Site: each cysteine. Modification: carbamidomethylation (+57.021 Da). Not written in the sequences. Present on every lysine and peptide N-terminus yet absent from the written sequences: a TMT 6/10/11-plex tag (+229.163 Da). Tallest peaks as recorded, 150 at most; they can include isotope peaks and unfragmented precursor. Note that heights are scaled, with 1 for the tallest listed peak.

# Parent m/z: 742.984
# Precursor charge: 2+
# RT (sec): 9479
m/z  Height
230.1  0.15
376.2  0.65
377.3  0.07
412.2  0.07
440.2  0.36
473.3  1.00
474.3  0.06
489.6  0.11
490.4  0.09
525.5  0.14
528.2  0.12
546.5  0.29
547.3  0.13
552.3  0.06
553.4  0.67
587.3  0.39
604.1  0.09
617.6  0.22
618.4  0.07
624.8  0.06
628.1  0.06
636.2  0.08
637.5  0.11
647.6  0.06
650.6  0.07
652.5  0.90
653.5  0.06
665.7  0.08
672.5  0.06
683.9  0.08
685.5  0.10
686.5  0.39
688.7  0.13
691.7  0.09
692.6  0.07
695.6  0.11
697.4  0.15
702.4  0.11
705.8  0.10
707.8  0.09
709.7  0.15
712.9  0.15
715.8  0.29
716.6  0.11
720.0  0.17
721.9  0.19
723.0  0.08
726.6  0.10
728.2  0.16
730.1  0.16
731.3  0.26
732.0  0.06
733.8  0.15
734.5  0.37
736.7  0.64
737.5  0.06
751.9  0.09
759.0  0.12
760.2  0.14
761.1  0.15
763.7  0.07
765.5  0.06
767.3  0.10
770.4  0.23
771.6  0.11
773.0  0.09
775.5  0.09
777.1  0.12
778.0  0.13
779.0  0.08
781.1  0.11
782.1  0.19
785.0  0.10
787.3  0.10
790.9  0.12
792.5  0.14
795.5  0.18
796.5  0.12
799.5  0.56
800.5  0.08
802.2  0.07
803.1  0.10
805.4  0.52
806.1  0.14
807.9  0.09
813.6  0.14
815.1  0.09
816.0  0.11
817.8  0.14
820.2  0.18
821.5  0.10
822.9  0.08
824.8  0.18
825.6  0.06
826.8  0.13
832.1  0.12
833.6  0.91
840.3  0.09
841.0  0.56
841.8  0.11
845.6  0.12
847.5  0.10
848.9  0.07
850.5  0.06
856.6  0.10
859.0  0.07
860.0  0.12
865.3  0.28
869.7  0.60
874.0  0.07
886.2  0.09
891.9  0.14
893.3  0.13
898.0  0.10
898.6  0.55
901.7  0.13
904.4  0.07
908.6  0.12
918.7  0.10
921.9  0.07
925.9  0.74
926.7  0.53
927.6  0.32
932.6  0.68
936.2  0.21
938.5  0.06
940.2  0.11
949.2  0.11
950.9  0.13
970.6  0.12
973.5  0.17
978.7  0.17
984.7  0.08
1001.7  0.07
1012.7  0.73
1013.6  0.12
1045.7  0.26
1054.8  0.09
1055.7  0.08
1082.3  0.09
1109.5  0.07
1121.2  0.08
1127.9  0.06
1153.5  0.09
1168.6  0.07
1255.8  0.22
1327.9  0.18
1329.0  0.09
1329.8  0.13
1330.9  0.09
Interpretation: PLLVFVNPK
How sure: firm
Elemental formula: C67[13C]8H123N13[15N]2O15
Monoisotopic mass: 1483.9532 Da
Intensity explained: 31%
Backbone bonds with an ion: 7 of 8
Neutral mass: 1483.953 Da
Termini: one end was not made by the enzyme
Residues whose order the peaks leave open: P1-L2
Fragment assignments: 376.2: y1 | 377.3: y1 13C | 412.2: a2 | 440.2: b2 | 473.3: y2 | 474.3: y2 13C | 553.4: b3 | 587.3: y3 | 652.5: b4 | 653.5: b4 13C | 686.5: y4 | 799.5: b5 | 800.5: b5 13C | 833.6: y5 | 898.6: b6 | 932.6: y6 | 1012.7: b7 | 1013.6: b7 13C | 1045.7: y7

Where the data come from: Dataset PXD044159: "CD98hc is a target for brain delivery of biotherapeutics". The sample was sourced from Homo sapiens. Protein digestion was performed with trypsin. Measured on Orbitrap Fusion (CID). Expect fragment mass errors of up to 0.5 m/z.